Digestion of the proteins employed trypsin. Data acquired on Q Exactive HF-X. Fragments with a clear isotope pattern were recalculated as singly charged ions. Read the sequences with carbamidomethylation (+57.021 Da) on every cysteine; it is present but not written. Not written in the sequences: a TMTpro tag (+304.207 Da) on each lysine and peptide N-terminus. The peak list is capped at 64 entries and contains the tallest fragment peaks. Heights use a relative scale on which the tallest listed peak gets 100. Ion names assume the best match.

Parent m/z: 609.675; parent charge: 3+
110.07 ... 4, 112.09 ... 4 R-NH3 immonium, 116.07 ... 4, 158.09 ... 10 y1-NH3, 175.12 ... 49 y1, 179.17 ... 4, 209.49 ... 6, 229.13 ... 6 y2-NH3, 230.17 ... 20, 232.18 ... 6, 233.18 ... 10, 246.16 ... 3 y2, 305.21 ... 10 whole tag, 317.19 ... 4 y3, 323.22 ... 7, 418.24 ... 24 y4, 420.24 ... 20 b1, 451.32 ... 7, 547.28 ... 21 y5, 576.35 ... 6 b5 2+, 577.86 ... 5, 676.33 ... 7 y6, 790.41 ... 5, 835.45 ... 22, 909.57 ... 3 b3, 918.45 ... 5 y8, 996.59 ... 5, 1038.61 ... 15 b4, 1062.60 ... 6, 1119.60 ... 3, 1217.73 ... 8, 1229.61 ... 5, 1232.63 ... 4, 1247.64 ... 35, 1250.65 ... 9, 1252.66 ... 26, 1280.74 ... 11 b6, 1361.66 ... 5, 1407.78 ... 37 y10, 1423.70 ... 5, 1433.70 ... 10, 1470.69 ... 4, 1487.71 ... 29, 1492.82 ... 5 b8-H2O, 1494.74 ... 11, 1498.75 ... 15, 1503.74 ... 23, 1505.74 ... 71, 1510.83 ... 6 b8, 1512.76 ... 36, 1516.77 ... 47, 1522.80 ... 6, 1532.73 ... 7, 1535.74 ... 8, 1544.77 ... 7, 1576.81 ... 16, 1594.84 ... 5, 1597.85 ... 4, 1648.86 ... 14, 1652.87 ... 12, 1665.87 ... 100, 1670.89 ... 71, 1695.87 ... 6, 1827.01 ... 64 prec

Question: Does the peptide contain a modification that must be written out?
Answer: The answer is no.

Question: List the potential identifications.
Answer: DGKELEETAAR
Conf.: secure

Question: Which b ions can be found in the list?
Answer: b1, b3, b4, b5, b6 and b8.